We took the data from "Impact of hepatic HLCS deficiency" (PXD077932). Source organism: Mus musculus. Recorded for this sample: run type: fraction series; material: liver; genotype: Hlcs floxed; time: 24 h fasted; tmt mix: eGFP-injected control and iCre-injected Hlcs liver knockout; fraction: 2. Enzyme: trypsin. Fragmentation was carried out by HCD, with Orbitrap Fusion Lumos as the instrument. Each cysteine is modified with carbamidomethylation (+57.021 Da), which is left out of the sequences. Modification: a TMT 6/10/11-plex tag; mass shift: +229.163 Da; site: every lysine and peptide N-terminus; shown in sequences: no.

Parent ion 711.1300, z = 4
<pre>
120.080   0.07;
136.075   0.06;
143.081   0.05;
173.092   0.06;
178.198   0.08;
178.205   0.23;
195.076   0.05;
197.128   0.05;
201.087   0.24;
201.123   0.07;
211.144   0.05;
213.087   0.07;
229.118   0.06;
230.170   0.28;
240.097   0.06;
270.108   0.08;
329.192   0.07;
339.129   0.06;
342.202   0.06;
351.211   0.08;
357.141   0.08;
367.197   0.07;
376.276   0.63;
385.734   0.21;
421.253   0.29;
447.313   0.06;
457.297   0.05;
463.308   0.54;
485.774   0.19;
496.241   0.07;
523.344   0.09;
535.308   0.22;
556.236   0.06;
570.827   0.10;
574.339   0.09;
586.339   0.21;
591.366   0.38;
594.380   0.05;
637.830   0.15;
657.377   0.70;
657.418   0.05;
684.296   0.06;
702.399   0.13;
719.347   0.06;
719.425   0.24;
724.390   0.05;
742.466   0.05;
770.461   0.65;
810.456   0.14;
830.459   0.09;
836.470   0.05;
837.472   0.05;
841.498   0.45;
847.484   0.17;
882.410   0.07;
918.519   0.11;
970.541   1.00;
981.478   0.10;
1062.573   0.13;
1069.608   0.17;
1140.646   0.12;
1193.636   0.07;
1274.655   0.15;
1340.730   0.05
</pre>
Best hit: VQEAIAEVAAELNPDGSAQQQSK
Confidence: secure
Mods: only the fixed ones
Chemical formula: C115[13C]8H203N31[15N]2O43
Calculated monoisotopic mass: 2840.4922 Da
Precursor mass error: -0.4 ppm
Backbone bonds with an ion: 17 of 22
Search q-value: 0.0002
Taxon: Mus musculus
Neutral mass: 2840.491 Da
Residues the ladder does not order: V1-Q2, A10-E11, L12-N13, P14-D15, G16-S17
Peak labels: y(1)+ +K 376.276, y(2)+ +S 463.308, y(3)+ +Q 591.366, y(4)+ +Q 719.425, y(5)+ +Q 847.484, y(6)+ +A 918.519, y(8)+ +GS 1062.573, y(10)+ +PD 1274.655, y(10)++ 637.830, b(2)+ +VQ 457.297, b(3)+ +E 586.339, b(4)+ +A 657.377, b(5)+ +I 770.461, b(6)+ +A 841.498, b(7)+ +E 970.541, b(8)+ +V 1069.608, b(9)+ +A 1140.646, b(11)+ +AE 1340.730, y(3)-NH3+ 574.339, y(4)-NH3+ 702.399, y(4)-H2O++ 351.211, y(5)-NH3+ 830.459, a(5)+ 742.466, AA internal 143.081, EA-CO internal 173.092, EA internal 201.087, EV-CO internal 201.123, PD internal 213.087, EV internal 229.118, PDG internal 270.108, PDGS internal 357.141, PDGSAQ internal 556.236, whole tag 230.170